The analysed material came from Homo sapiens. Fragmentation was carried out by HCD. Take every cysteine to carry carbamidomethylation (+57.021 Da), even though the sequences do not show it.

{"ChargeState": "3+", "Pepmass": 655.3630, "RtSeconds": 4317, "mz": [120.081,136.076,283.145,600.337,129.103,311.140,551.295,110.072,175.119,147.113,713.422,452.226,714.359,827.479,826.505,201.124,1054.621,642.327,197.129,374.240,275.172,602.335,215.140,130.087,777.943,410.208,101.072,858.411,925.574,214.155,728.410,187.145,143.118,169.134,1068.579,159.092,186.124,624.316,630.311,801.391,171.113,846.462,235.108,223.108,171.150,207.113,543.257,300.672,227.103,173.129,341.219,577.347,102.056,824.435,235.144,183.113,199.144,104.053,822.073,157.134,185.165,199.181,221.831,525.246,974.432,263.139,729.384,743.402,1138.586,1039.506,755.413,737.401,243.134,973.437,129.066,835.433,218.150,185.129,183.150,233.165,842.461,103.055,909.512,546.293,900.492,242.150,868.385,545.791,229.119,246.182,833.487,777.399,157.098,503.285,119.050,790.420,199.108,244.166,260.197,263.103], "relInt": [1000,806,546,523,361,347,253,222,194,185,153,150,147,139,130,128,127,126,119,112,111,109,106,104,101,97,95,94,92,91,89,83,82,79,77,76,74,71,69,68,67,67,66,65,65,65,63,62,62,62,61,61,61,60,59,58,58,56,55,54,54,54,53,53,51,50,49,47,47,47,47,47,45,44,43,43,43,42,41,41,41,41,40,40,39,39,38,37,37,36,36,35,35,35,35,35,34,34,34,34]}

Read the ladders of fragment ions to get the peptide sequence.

Precursor at m/z 655.3630 and 3+, hence neutral mass 1963.067 Da.

Beginning at water plus a proton (19.018), read the y ions from the C-terminus:
y1 147.113: +128.095 = K
y2 218.150: +71.037 = A
y3 275.172: +57.022 = G
y4 374.240: +99.068 = V
y5 503.285: +129.045 = E
y6 600.337: +97.052 = P
y7 713.422: +113.085 = L/I
y8 826.505: +113.083 = L/I
y9 925.574: +99.069 = V
y10 1054.621: +129.047 = E
The gap from the last y ion to the whole peptide (MH+) is 909.45, which corresponds to a gap of unknown composition

b series, N-terminal end first, starting from the mass of a proton (1.007):
b2 311.140: +310.133 = maybe F + Y; order not shown
b3 410.208: +99.068 = V
b? 1039.506: +629.298 = a gap of unknown composition
b? 1138.586: +99.080 = V

Across the two ladders, b 410.208 to the complement of y 1054.621: 500.25 = a gap of unknown composition

Sequence with mass gaps: <310.133>V<500.25>EVLLPEVGAK. L stands for leucine or isoleucine, which have the same mass.

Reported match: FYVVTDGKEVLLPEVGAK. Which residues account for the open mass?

The gap of 310.133 is FY, calculated 310.132.
The gap of 500.25 is VTDGK, calculated 500.259.
The peptide's calculated mass is 1963.067 Da.

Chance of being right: 0.99
Marked peaks: int. GA-CO = 101.072; Imm-E = 102.056; Imm-F = 120.081; int. GA = 129.066; y(1)-H2O = 129.103; y(1)-NH3 = 130.087; Imm-Y = 136.076; y(1) = 147.113; int. VG = 157.098; int. VV-CO = 171.150; int. GK = 186.124; int. PE-CO = 199.108; int. VV = 199.144; y(2)-NH3 = 201.124; y(2) = 218.150; int. PE = 227.103; int. EV = 229.119; int. YV-CO = 235.144; int. YV = 263.139; y(3) = 275.172; a(2) = 283.145; y(6)++ = 300.672; b(2) = 311.140; y(4) = 374.240; b(3) = 410.208; y(5) = 503.285; y(6) = 600.337; y(7) = 713.422; y(14)++ = 728.410; y(15)++ = 777.943; y(8) = 826.505; y(16)++ = 827.479; b(17)-H2O++ = 900.492; y(9) = 925.574; b(9) = 1039.506; y(10) = 1054.621; b(10) = 1138.586